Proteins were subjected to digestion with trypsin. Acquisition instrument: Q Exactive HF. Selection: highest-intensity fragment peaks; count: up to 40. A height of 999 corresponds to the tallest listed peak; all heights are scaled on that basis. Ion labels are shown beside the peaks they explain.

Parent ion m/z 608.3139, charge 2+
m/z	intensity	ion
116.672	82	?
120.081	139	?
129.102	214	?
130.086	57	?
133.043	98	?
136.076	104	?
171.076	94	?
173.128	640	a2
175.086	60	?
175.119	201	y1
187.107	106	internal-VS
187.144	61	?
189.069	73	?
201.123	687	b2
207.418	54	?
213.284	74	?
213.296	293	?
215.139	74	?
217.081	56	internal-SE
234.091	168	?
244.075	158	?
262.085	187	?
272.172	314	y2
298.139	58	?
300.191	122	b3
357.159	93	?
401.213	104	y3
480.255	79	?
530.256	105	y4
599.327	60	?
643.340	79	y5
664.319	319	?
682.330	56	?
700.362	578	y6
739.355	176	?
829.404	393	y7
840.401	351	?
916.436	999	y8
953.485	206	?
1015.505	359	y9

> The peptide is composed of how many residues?
11 residues long.

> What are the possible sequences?
SLVSEGLQ(deam)EPR
Confidence: 99%

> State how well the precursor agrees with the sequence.
Against the calculated m/z of 608.3144, the error is -0.9 ppm.

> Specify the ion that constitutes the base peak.
The peak at m/z 916.436 is y8: the last 8 residues (SEGLQEPR), charge 1+.

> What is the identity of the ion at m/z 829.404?
The annotation at m/z 829.404 is y7, which stands for the last 7 residues (EGLQEPR), charge 1+.